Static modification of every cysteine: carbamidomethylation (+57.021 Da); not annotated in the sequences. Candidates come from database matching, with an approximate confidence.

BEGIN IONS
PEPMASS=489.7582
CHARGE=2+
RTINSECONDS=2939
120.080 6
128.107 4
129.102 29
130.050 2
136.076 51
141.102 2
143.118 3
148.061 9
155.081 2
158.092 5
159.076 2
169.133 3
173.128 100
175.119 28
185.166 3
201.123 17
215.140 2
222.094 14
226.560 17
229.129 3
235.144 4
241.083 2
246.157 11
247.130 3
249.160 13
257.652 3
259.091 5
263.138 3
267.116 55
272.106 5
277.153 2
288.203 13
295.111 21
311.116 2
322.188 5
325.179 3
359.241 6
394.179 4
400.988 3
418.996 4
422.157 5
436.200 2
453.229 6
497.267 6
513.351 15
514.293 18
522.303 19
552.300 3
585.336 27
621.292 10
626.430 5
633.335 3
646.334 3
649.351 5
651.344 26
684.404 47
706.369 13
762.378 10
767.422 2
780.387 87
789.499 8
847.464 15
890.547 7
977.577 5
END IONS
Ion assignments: y1 +R 175.119 | y2 +L 288.203 | y4 +PE 514.293 | y4^2 257.652 | y5 +A 585.336 | y6 +V 684.404 | y7 +Y 847.464 | b2 +MY 295.111 | b3 +V 394.179 | y1-NH3 158.092 | y4-NH3 497.267 | a2 267.116 | Imm-Y 136.076
Best hit: MYVAPELR (prob. 0.99)
Modified residues: none
Formula: C44H71N11O12S
Precursor mass error: +1.4 ppm
Intensity explained: 36%
Bonds covered: 6 of 7
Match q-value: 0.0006
Taxon: Fervidobacterium changbaicum
Stretches of unproven order: P5-E6

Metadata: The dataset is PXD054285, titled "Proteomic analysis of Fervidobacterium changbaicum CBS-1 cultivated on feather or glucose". The sample was taken from Fervidobacterium changbaicum. Sample conditions: strain: CBS-1; genome: CP026721. The protease used was trypsin. Acquired on Orbitrap Exploris 480.